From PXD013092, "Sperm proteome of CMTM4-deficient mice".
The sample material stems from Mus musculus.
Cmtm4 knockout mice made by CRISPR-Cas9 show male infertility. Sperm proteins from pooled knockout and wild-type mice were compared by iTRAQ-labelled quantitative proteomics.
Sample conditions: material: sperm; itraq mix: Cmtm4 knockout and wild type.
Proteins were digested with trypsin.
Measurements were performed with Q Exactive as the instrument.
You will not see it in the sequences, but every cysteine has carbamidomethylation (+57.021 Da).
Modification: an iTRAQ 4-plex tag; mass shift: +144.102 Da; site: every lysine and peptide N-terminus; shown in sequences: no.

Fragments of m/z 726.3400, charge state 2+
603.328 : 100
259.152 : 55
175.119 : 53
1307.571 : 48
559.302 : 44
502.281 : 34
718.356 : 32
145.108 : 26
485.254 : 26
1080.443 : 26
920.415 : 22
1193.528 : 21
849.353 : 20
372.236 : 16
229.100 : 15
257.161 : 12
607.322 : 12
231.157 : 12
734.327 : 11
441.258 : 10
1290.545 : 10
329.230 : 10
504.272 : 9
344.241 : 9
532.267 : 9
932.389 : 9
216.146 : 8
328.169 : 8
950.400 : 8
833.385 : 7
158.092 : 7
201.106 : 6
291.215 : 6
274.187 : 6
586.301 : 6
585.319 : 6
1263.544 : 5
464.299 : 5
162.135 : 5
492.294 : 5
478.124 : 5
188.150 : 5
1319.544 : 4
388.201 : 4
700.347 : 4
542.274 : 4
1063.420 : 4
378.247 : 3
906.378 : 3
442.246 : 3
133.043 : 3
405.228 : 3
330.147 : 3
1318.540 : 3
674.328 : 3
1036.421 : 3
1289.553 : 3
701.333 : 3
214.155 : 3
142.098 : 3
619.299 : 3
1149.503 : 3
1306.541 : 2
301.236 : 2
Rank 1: NLCSDDTPMVR (prob. 0.99)
PTMs: only the fixed ones
Theoretical neutral mass: 1450.6666 Da
Intensity explained: 74%
Cleavages seen: 10 of 10
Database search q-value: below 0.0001
Order not fixed by the main ion series: none
Ion assignments: 133.043 immonium C(cam) | 145.108 intact tag | 158.092 y1-NH3 | 175.119 y1 | 201.106 internal PM-CO | 229.100 internal PM | 231.157 a1 | 257.161 y2-NH3 | 259.152 b1 | 274.187 y2 | 328.169 internal PMV | 330.147 internal TPM | 344.241 a2 | 372.236 b2 | 388.201 y3-NH3 | 405.228 y3 | 478.124 internal CSDD | 485.254 y4-NH3 | 502.281 y4 | 504.272 a3 | 532.267 b3 | 585.319 y5-H2O | 586.301 y5-NH3 | 603.328 y5 | 619.299 b4 | 700.347 y6-H2O | 701.333 y6-NH3 | 718.356 y6 | 734.327 b5 | 833.385 y7 | 849.353 b6 | 920.415 y8 | 932.389 b7-H2O | 950.400 b7 | 1063.420 y9-NH3 | 1080.443 y9 | 1193.528 y10